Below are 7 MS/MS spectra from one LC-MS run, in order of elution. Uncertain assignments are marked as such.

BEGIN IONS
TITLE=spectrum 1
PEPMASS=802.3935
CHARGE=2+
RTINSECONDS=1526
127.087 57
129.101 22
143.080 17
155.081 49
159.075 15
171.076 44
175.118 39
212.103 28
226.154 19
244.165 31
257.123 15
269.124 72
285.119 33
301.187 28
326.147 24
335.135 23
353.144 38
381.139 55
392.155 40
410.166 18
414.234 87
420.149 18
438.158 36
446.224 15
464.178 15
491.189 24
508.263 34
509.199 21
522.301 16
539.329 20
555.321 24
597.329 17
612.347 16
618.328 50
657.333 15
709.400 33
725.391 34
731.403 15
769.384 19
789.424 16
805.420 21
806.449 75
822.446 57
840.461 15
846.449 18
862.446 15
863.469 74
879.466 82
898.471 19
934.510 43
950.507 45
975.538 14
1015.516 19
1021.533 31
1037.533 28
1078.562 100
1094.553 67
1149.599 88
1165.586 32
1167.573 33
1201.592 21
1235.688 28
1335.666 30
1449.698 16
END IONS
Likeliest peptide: GPNGEAGSAGPPGPP[+15.9949]GLR (40%); alternatively GPNGEAGSAGPP[+15.9949]GPPGLR (25%); alternatively anything else (35%)
The doubt is over which residue is modified.
Neutral mass: 1602.772 Da
Peak annotations for the leading candidate:
- y12, 1078.56
- y13, 1149.60
- y8, 806.45
- y9, 863.47
- b3, 269.12
- a2, 127.09
- b2, 155.08
- y10, 934.51
- y1, 175.12
- b5-NH3, 438.16
- y7, 709.40
- y11, 1021.53
- y15, 1335.67
- b4, 326.15
- y5, 555.32
- b6-NH3, 509.20
- y9-NH3, 846.45
- y16, 1449.70
- y8-NH3, 789.42
- y6, 612.35

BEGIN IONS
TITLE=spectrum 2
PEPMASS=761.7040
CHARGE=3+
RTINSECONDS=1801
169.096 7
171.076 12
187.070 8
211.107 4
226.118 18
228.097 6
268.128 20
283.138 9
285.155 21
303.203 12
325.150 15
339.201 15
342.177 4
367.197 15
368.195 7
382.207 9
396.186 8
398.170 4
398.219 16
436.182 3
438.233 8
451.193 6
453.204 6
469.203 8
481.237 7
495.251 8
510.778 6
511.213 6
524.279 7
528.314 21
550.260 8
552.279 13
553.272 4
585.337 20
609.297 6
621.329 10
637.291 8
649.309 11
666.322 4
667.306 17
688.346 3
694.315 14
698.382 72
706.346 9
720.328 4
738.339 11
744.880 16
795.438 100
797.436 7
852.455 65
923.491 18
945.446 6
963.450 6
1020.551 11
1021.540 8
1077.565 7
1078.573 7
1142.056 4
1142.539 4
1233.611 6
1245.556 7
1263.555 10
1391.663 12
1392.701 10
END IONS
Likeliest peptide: GEGGPP[+15.9949]GVAGPP[+15.9949]GGSGPAGPP[+15.9949]GPQGVK (55%); alternatively GEGGPP[+15.9949]GVAGP[+15.9949]PGGSGPAGPP[+15.9949]GPQGVK (15%); alternatively anything else (30%)
The doubt is over which residue is modified.
Neutral mass: 2282.090 Da
Peak annotations for the leading candidate:
- y8, 795.44
- y7, 698.38
- y9, 852.46
- y5, 528.31
- internal QGV, 285.16
- internal GPP[+15.9949], 268.13
- y6, 585.34
- y10, 923.49
- internal PQ, 226.12
- b8, 667.31
- y17^2, 744.88
- y8^2, 398.22
- internal GGPP[+15.9949], 325.15
- internal PP[+15.9949]GV, 367.20
- internal P[+15.9949]GPQGV, 552.28
- y3, 303.20
- internal P[+15.9949]G, 171.08
- y11, 1020.55
- b9, 738.34
- b16, 1263.56
- internal GPQ, 283.14
- internal PQGV, 382.21
- internal P[+15.9949]GPQ, 396.19
- internal PP[+15.9949]GPQG, 550.26
- internal PP[+15.9949]GVA, 438.23
- internal PP[+15.9949]GGSG, 469.20
- b2, 187.07
- y12 isotope, 1078.57
- internal PA, 169.10
- b16-H2O, 1245.56
- y12, 1077.57
- y11^2, 510.78
- b6, 511.21
- internal P[+15.9949]GG, 228.10
- b9-H2O, 720.33
- internal PP[+15.9949], 211.11
- p^2, 1142.06
- b5, 398.17

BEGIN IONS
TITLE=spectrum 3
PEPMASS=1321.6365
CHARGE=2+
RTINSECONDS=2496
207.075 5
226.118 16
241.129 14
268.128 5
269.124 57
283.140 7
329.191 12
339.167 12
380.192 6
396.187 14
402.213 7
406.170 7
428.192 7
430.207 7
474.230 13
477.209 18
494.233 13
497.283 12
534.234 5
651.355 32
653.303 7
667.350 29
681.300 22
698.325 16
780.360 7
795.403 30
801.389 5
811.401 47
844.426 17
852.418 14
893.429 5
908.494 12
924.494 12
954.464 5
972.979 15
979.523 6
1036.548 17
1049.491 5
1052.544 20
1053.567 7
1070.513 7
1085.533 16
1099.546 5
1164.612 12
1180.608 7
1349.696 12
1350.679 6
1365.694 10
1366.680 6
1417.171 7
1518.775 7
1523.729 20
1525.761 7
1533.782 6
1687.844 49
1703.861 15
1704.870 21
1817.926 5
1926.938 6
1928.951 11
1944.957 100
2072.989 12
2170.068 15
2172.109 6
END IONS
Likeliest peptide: GFPGNPGAP[+15.9949]GSPGPAGQQGAIGSP[+15.9949]GPAGPR (20%); alternatively GFPGNPGAP[+15.9949]GSP[+15.9949]GPAGQQGAIGSPGPAGPR (10%); alternatively GFPGNPGAP[+15.9949]GSPGP[+15.9949]AGQQGAIGSPGPAGPR (5%); alternatively anything else (65%)
The doubt is over which residue is modified.
Neutral mass: 2641.258 Da
Peak annotations for the leading candidate:
- y22, 1944.96
- internal PGN, 269.12
- y19, 1687.84
- y9, 811.40
- y7, 667.35
- b8-NH3, 681.30
- y12, 1052.54
- y19^2, 844.43
- internal PGA, 226.12
- y25^2, 1085.53
- b8, 698.33
- y22^2, 972.98
- y25, 2170.07
- internal PGAP[+15.9949]G, 396.19
- internal PGNPGA, 494.23
- y10, 924.49
- y5, 497.28
- y3, 329.19
- internal PGAP[+15.9949], 339.17
- y24, 2072.99
- y15, 1365.69
- y13, 1180.61
- internal GPAG, 283.14
- y17, 1533.78
- internal PGPAG, 380.19
- y22-H2O, 1926.94
- internal P[+15.9949]GP, 268.13

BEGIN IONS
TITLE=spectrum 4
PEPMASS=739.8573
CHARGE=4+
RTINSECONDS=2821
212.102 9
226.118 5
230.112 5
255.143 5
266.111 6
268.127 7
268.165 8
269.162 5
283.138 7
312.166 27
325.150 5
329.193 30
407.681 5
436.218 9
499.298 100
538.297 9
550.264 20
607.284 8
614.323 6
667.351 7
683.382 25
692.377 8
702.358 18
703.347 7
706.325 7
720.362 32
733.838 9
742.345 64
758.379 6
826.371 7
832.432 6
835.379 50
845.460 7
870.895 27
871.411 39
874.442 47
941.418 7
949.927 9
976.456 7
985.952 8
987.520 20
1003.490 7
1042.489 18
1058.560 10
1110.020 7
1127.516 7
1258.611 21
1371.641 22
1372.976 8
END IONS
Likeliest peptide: GPP[+15.9949]GPQGLPGLAGTAGEP[+15.9949]GRDGNP[+15.9949]GSDGLPGR (70%); alternatively anything else (30%)
Neutral mass: 2955.400 Da
Peak annotations:
- y5, 499.30
- y15^2, 742.35
- y17^2, 835.38
- b10, 874.44
- y9, 871.41
- b8, 720.36
- y3, 329.19
- y18^2, 870.90
- y3-NH3, 312.17
- b6, 550.26
- b11, 987.52
- b8-H2O, 702.36
- y11, 1042.49
- b12, 1058.56
- y20^2, 949.93
- internal AGT-H2O, 212.10
- y15-NH3^2, 733.84
- y9^2, 436.22
- b7, 607.28
- internal GLP, 268.17
- y20-NH3^2, 941.42
- b3, 268.13
- y24-H2O^2, 1110.02
- y21-H2O^2, 976.46
- y17-H2O^2, 826.37
- internal GPQ, 283.14
- b8-NH3, 703.35
- y6, 614.32
- y8, 758.38
- internal PQ, 226.12
- b4, 325.15
- internal AGT, 230.11

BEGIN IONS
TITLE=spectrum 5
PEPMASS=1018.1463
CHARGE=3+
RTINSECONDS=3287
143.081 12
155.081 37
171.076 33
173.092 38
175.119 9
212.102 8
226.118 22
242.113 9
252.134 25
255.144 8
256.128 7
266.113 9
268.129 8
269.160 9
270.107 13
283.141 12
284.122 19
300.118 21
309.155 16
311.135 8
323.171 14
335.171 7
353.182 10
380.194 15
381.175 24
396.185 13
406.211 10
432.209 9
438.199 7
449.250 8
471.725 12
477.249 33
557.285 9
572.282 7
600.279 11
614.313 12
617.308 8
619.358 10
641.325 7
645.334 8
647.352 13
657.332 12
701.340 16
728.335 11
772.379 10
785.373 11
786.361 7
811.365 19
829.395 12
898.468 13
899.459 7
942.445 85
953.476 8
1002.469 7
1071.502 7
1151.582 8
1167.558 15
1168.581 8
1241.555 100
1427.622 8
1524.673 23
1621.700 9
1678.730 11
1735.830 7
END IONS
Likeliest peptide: GLP[+15.9949]GPPGAPGPQGFQGPPGEP[+15.9949]GEP[+15.9949]GASGPMGPR (25%); alternatively GLPGPPGAP[+15.9949]GPQGFQGPPGEP[+15.9949]GEP[+15.9949]GASGPMGPR (10%); alternatively anything else (65%)
The doubt is over which residue is modified.
Neutral mass: 3051.417 Da
Peak annotations for the leading candidate:
- y13, 1241.56
- y10, 942.45
- internal GPP, 252.13
- internal PPGE, 381.18
- y16, 1524.67
- internal PGA, 226.12
- internal GEP[+15.9949], 300.12
- internal PGE, 284.12
- y17^2, 811.37
- y7, 701.34
- internal GPPG, 309.16
- internal PGPQ, 380.19
- b4-H2O, 323.17
- y10^2, 471.73
- y6, 614.31
- internal GPQ, 283.14
- y9, 829.40
- y18, 1678.73
- y8, 772.38
- y5, 557.29
- internal P[+15.9949]GA, 242.11
- internal PGE-H2O, 266.11
- y1, 175.12
- y15, 1427.62
- b8-H2O, 645.33
- y2-NH3, 255.14
- internal P[+15.9949]GP, 268.13

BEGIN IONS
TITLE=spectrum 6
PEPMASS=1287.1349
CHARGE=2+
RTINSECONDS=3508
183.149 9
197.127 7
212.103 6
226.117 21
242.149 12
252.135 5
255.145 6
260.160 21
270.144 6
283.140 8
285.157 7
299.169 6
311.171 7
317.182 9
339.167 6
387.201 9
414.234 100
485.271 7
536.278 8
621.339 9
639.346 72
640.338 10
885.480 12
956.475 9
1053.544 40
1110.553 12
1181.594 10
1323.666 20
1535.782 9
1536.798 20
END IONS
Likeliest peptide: GSDGSVGPVGPAGPIGSAGPP[+15.9949]GFPGAPGP[+15.9949]K (35%); alternatively anything else (65%)
Neutral mass: 2572.255 Da
Peak annotations:
- y4, 414.23
- y7, 639.35
- y11, 1053.54
- y2, 260.16
- internal GPA, 226.12
- y2-H2O, 242.15
- y12, 1110.55
- y13, 1181.59
- y17, 1535.78
- y3, 317.18
- y10, 956.48
- internal GPAG, 283.14
- internal GPVG, 311.17
- internal PV, 197.13
- y5, 485.27
- y3-H2O, 299.17
- internal AGPP[+15.9949], 339.17

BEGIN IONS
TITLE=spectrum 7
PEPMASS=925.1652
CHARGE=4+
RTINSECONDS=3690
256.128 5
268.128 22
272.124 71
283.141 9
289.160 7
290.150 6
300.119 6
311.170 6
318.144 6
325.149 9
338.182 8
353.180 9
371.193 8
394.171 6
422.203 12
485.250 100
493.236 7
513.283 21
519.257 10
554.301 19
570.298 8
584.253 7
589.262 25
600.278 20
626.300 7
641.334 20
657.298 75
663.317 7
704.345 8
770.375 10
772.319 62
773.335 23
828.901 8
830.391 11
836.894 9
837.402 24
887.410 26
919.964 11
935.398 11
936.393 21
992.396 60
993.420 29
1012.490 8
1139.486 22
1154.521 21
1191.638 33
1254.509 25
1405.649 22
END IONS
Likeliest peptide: GPQGHQGPAGPP[+15.9949]GPPGPP[+15.9949]GPPGVSGGGYDFGYDGDFYR (20%); alternatively GPQGHQGPAGPP[+15.9949]GPPGPPGPP[+15.9949]GVSGGGYDFGYDGDFYR (10%); alternatively anything else (70%)
The doubt is over which residue is modified.
Neutral mass: 3696.632 Da
Peak annotations for the leading candidate:
- y3, 485.25
- y5, 657.30
- y6, 772.32
- y8, 992.40
- b10, 887.41
- y10, 1254.51
- internal GPP[+15.9949], 268.13
- b16, 1405.65
- y9, 1139.49
- b13, 1154.52
- y4, 600.28
- internal P[+15.9949]GPPG, 422.20
- y7, 935.40
- b9, 830.39
- internal PP[+15.9949]GPPG, 519.26
- internal GPP[+15.9949]G, 325.15
- b19^2, 836.89
- b3, 283.14
- y2, 338.18
- internal PAGPP[+15.9949]G, 493.24
- b14^2, 626.30

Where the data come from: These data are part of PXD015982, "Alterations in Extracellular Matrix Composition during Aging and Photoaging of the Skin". Origin (species): Homo sapiens. The study examines how intrinsic aging and photoaging change the proteomic composition of the human dermal extracellular matrix. Skin from six donors in two groups (likely young and aged) was sampled at the hip, the inner arm (sun-protected) and the forearm (sun-exposed). Each sample was split into sequential cellular, soluble ECM and insoluble ECM fractions, which were analysed separately. Recorded for this sample: material: skin, hip; extract: insoluble ECM fraction (CNBr digest). Protein digestion was performed with trypsin. Tandem mass spectra were obtained on LTQ Orbitrap Velos.